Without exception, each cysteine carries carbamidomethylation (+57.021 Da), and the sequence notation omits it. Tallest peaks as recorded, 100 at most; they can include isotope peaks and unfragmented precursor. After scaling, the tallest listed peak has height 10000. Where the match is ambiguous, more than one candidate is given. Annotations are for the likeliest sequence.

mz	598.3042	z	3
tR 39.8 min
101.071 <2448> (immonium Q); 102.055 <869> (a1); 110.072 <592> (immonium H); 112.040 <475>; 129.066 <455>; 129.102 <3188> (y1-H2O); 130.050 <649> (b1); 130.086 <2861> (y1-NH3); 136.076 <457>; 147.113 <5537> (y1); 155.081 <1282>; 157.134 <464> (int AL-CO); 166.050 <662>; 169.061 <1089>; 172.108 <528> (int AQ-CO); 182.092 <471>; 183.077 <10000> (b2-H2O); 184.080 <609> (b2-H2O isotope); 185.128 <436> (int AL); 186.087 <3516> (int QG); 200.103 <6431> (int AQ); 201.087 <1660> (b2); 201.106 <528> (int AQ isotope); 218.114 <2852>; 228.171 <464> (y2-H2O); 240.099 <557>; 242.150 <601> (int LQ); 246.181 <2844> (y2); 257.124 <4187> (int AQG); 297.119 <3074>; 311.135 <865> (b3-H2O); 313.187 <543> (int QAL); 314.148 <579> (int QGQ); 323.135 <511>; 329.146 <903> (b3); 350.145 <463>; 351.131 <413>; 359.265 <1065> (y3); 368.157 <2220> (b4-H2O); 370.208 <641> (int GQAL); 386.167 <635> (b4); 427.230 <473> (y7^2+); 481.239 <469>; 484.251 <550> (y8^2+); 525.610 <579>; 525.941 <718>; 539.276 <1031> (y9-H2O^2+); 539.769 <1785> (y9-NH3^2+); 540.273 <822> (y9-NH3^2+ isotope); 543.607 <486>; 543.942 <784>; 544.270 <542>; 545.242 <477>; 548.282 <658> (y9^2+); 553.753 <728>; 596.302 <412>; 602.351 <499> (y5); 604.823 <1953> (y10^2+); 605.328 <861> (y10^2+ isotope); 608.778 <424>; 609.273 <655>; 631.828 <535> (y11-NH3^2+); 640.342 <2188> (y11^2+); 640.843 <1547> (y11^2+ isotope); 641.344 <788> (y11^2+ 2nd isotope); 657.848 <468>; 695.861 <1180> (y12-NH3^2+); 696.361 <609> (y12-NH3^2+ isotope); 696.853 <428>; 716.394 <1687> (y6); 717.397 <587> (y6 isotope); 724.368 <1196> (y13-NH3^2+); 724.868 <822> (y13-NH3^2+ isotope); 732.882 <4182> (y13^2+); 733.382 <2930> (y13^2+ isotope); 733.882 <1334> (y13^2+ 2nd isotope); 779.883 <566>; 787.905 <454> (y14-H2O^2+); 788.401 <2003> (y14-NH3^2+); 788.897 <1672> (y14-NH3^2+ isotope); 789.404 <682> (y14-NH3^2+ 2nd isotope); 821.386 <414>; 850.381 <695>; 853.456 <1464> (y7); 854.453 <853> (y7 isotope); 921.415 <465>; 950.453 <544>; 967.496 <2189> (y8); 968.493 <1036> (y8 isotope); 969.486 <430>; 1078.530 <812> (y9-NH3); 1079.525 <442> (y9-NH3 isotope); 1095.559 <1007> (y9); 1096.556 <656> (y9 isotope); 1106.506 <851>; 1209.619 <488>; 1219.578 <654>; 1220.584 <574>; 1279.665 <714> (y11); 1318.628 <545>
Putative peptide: [+42.0106]-SAQGQALQNHNNELVK 0.99
Modified residues: acetylation on the N-terminus
Formula: C74H121N25O27
Calculated monoisotopic mass: 1791.8864 Da
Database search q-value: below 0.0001
Source protein: Microtubule nucleation factor SSNA1 (SSNA1, Q9XF62)
Protein positions: 2-17
Observed mass: 1791.891 Da
Stretches of unproven order: N12-E13

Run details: This one is from Chlamydomonas reinhardtii. Experimental condition: strain: 21gr (CC-1690, mt+); genotype: wild type; material: cilia. The enzyme used for digestion was trypsin. Spectra were recorded on Q Exactive HF using HCD fragmentation.